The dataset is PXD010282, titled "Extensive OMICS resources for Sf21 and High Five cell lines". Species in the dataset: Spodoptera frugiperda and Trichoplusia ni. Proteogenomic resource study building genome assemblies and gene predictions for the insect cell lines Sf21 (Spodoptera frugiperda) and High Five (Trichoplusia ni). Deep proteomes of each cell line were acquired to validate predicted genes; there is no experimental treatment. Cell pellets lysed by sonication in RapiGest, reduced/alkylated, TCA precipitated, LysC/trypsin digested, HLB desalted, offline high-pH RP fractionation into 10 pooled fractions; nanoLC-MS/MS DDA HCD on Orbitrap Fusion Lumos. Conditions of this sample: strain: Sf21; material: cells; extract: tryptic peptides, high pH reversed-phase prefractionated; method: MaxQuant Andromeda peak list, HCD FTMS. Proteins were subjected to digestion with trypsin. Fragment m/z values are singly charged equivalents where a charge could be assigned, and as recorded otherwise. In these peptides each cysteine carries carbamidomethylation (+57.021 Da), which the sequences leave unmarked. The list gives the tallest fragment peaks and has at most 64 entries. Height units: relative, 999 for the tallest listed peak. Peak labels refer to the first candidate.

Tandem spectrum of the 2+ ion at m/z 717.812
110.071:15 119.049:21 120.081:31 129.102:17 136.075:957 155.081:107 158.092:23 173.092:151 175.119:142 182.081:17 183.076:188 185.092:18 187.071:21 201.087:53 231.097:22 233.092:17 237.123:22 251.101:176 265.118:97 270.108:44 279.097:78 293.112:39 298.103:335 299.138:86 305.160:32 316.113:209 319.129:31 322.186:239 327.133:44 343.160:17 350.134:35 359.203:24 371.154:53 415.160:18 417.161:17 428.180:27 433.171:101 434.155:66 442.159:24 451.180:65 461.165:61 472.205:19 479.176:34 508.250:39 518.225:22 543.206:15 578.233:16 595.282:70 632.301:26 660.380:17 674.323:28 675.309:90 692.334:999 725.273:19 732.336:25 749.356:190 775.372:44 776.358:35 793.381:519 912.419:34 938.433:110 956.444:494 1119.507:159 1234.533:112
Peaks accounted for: {"175.12": "y1", "322.19": "y2", "508.25": "y4", "595.28": "y5", "692.33": "y6", "793.38": "y7", "956.44": "y8", "1119.51": "y9", "1234.53": "y10", "201.09": "b2", "316.11": "b3", "479.18": "b4", "158.09": "y1-NH3", "305.16": "y2-NH3", "674.32": "y6-H2O", "675.31": "y6-NH3", "775.37": "y7-H2O", "776.36": "y7-NH3", "938.43": "y8-H2O", "183.08": "b2-H2O", "298.10": "b3-H2O", "461.17": "b4-H2O", "725.27": "b6-H2O", "173.09": "a2", "451.18": "a4", "185.09": "internal PS", "187.07": "internal AD", "237.12": "internal YT-CO", "251.10": "internal DY-CO", "265.12": "internal YT", "279.10": "internal DY", "299.14": "internal YY-CO", "327.13": "internal YY", "343.16": "internal TPSG", "350.13": "internal ADY", "371.15": "internal PSGE", "428.18": "internal YYT", "442.16": "internal DYY", "518.23": "internal PSGEF", "543.21": "internal DYYT", "120.08": "F immonium", "136.08": "Y immonium"}
Best hit: EADYYTPSGEFR
How sure: near certain, 99%
Modifications: none
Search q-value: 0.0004
Neutral mass: 1433.609 Da
Order not fixed by the main ion series: E1-A2, G9-E10